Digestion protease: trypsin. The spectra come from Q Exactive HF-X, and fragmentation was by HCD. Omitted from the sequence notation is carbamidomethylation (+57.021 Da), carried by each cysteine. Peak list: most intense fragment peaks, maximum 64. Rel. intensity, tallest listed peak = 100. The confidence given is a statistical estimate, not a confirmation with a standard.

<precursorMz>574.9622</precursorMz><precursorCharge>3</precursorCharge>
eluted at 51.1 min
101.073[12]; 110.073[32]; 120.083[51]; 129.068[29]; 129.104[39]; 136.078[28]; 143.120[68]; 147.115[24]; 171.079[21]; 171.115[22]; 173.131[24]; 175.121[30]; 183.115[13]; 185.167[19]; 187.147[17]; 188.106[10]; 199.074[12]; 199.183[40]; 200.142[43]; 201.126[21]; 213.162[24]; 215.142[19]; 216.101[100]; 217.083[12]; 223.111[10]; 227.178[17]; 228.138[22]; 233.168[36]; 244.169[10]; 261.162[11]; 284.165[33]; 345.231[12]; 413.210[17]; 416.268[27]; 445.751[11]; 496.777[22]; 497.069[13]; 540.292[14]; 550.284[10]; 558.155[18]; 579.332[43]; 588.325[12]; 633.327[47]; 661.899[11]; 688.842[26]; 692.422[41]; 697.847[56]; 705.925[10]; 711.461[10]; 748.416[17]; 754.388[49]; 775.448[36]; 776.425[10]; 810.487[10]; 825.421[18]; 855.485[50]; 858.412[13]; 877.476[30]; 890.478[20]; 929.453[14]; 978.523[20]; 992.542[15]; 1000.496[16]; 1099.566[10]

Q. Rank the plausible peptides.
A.
1) TNIEDASHYLYAGLR, 99%

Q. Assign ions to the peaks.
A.
- 175.121: y_1
- 345.231: y_3
- 416.268: y_4
- 579.332: y_5
- 692.422: y_6
- 855.485: y_7
- 992.542: y_8
- 496.777: y_8^2
- 540.292: y_9^2
- 633.327: y_11^2
- 697.847: y_12^2
- 754.388: y_13^2
- 216.101: b_2
- 688.842: y_12-H2O^2
- 199.074: b_2-NH3
- 188.106: a_2
- 110.073: Imm-H
- 136.078: Imm-Y

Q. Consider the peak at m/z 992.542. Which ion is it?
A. The peak at m/z 992.542 is the ion y_8, which here means the last 8 residues (HYLYAGLR), charge 1+.

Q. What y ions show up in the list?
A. y1, y3, y4, y5, y6, y7, y8, y9, y11, y12 and y13.